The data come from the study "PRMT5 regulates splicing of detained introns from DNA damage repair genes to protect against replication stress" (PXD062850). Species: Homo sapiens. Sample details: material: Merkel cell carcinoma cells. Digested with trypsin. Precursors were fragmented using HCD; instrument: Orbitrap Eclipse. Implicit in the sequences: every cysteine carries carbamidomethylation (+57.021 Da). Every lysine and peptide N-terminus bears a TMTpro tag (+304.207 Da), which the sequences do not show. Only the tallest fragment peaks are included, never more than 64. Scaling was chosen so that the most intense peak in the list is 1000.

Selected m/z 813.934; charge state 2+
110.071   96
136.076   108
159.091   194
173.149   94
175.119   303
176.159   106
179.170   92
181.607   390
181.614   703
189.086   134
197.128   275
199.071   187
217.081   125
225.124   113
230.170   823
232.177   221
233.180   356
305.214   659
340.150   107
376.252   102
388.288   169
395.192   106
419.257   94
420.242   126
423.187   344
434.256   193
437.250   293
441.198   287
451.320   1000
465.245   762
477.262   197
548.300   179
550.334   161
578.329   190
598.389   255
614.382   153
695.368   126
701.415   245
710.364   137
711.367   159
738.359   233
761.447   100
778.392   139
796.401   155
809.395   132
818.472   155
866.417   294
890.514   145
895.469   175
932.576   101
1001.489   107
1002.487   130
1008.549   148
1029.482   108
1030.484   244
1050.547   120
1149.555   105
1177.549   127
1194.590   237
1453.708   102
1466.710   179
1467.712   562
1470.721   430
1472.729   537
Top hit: CLCAGYFK
Chance of being right: 99%
Other candidates: none found
Elemental formula: C61[13C]14H117N13[15N]4O18S2
Calculated mass: 1625.8555 Da
Share of listed intensity explained: 32%
Bond coverage: 7 of 7
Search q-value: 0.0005
Protein: Probable ATP-dependent RNA helicase DHX40 (DHX40, Q8IX18)
Organism: Homo sapiens
Fragment assignments: [(136.076, "imm Y"), (305.214, "tag ion"), (437.250, "a1"), (451.320, "y1"), (465.245, "b1"), (550.334, "a2"), (578.329, "b2"), (598.389, "y2"), (710.364, "a3"), (738.359, "b3"), (761.447, "y3"), (809.395, "b4"), (818.472, "y4"), (866.417, "b5"), (1001.489, "a6"), (1002.487, "a6 iso1"), (1029.482, "b6")]